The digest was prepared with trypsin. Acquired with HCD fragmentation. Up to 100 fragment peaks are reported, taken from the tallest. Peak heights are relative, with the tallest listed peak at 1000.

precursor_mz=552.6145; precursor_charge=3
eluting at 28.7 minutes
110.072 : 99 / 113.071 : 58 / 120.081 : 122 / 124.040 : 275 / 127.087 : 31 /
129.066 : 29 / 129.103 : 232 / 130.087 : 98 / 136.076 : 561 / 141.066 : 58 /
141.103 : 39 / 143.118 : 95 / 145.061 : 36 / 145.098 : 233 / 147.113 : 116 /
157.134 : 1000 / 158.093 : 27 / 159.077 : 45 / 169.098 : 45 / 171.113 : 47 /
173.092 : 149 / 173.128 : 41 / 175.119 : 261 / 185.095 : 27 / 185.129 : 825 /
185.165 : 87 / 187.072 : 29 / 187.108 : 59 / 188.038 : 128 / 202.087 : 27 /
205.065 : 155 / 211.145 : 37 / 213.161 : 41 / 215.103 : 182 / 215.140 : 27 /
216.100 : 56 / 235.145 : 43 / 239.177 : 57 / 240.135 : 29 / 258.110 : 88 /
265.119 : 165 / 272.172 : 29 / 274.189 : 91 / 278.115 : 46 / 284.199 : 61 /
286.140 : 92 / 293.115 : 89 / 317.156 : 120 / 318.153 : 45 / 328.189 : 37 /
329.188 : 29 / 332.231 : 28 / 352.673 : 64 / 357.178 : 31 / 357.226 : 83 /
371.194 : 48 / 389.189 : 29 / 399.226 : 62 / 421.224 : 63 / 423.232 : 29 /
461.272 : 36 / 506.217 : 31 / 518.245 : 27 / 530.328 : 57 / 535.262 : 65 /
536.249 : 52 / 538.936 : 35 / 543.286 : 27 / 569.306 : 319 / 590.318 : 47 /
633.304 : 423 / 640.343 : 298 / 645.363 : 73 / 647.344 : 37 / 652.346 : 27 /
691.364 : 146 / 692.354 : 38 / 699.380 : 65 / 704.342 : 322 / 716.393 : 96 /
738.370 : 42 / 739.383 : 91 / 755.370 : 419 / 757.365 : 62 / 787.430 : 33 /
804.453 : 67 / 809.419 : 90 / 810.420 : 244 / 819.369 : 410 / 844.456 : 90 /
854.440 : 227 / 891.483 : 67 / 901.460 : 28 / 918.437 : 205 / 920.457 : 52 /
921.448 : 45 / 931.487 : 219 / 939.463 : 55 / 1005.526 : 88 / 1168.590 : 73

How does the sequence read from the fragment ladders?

The neutral mass is 1654.822 Da for the 3+ precursor at m/z 552.6145.

y series, read from the C-terminus, starting from water plus a proton (19.018):
y1 147.113: +128.095 = K
y3 332.231: +185.118 = maybe G + K; order not shown
y4 461.272: +129.041 = E
y5 590.318: +129.046 = E
y6 691.364: +101.046 = T
y7 804.453: +113.089 = L/I
y8 891.483: +87.030 = S
y9 1005.526: +114.043 = N
y10 1168.590: +163.064 = Y
MH+ exceeds the last y ion by 487.24, corresponding to unidentified residues

Beginning at a proton (1.007), read the b ions from the N-terminus:
b2 205.065: +204.058 = maybe C + T, or G + M(+15.99); order not shown
b3 318.153: +113.088 = L/I
b4 389.189: +71.036 = A

Joining the ladders at b 389.189 and y 1168.590: 99.06 = V

The steps fix {204.058}LAVYNSLTEE{185.118}K, where a mass stands for residues that they leave open. Leu and Ile weigh the same, so both are written L.

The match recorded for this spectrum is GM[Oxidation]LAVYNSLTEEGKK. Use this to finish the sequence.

GM[Oxidation] weighs 204.057, for the gap of 204.058.
GK weighs 185.116, for the gap of 185.118.
The whole peptide comes to 1654.824 Da, against 1654.822 measured.

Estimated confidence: confident, 99%
Labelled peaks: 129.103 [y1-H2O], 130.087 [y1-NH3], 136.076 [Imm-Y], 141.066 [b2-CH4SO], 147.113 [y1], 205.065 [b2], 318.153 [b3], 332.231 [y3], 389.189 [b4], 461.272 [y4], 590.318 [y5], 633.304 [b6-H2O], 691.364 [y6], 755.370 [b14 2+], 787.430 [y7-NH3], 804.453 [y7], 891.483 [y8], 1005.526 [y9], 1168.590 [y10]
Probable co-eluting peptide: ALVDAPDM[Oxidation]VR [z=2] - 175.119 [y1], 185.129 [b2], 274.189 [y2], 284.199 [b3], 399.226 [b4], 421.224 [y3], 536.249 [y4], 704.342 [y6], 819.369 [y7], 918.437 [y8]